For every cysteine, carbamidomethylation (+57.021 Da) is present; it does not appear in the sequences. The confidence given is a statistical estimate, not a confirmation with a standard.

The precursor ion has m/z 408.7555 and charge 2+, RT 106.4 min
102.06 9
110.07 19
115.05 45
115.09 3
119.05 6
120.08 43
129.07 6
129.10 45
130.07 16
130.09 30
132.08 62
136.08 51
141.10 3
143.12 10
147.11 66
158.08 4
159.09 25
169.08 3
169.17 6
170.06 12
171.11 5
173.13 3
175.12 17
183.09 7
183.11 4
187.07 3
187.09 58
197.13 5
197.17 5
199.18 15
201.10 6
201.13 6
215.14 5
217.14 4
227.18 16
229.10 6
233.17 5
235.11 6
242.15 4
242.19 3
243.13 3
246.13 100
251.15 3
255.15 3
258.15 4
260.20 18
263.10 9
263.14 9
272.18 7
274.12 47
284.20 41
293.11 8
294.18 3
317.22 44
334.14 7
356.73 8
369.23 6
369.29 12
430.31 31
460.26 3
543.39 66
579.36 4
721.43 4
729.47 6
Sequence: SWLLGLK, firm
PTMs: none; Formula: C40H65N9O9; Calculated monoisotopic mass: 815.4905 Da; Error: +7.2 ppm; Bond coverage: 6 of 6; From protein: Uncharacterized protein (AEP3, A0A1D8PFY1); Protein's organism: Candida albicans
Interpreted peaks:
- 129.10: y(1)-H2O
- 130.09: y(1)-NH3
- 143.12: int(LG-CO)
- 147.11: y(1)
- 159.09: imm W
- 171.11: int(LG)
- 199.18: int(LL-CO)
- 227.18: int(LL)
- 242.19: y(2)-H2O
- 246.13: a(2)
- 260.20: y(2)
- 274.12: b(2)
- 284.20: int(LLG)
- 317.22: y(3)
- 356.73: y(6)-NH3++
- 430.31: y(4)
- 543.39: y(5)
- 729.47: y(6)

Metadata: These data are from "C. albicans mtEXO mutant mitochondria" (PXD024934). The sample was obtained from Candida albicans. The sample: material: isolated mitochondria; extract: FASP trypsin digest. Digestion enzyme: trypsin. Note that the data were acquired on LTQ Orbitrap Elite with HCD fragmentation.